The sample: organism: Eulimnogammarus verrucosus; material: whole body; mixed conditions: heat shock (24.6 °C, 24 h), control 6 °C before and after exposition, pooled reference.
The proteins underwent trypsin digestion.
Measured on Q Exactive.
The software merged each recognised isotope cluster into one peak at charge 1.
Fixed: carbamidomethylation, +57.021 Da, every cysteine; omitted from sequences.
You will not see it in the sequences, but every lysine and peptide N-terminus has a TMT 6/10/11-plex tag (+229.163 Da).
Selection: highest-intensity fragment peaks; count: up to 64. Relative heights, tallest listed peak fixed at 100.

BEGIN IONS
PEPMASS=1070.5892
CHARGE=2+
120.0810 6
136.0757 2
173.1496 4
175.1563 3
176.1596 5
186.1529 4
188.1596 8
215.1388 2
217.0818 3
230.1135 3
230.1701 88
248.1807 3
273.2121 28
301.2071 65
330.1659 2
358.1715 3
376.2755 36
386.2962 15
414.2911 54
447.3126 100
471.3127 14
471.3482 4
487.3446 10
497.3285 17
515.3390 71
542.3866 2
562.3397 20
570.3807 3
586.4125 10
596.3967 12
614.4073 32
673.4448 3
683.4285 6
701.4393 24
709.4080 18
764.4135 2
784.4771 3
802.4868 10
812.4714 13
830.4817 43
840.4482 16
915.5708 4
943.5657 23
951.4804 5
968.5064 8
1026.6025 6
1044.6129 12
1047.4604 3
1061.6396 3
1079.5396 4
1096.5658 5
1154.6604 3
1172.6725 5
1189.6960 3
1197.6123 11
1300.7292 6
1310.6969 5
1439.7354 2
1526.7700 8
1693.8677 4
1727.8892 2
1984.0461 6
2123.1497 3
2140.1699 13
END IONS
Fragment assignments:
imm. F	120.08
internal LT	215.14
internal SE	217.08
internal TQ	230.11
cleaved tag	230.17
a1	273.21
b1	301.21
internal SEL	330.17
internal TQQ	358.17
y1	376.28
a2	386.30
b2	414.29
y2	447.31
a3	487.34
b3-H2O	497.33
b3	515.34
y3	562.34
a4	586.41
b4-H2O	596.40
b4	614.41
a5	673.44
b5-H2O	683.43
b5	701.44
y4	709.41
a6	802.49
b6-H2O	812.47
b6	830.48
y5	840.45
a7	915.57
b7	943.57
y6-NH3	951.48
y6	968.51
b8-H2O	1026.60
b8	1044.61
y7-NH3	1079.54
y7	1096.57
b9-H2O	1154.66
b9	1172.67
y8	1197.61
b10	1300.73
y9	1310.70
y10	1439.74
y11	1526.77
b13	1693.87
p	2140.17
Peptide call: ALTVSELTQQMFDAK
Probability: 0.99
Modified residues: only the fixed ones
Calculated monoisotopic mass: 2139.1651 Da
Precursor error: -0.6 ppm
Share of listed intensity explained: 92%
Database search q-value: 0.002
Neutral mass: 2139.164 Da
Stretches of unproven order: none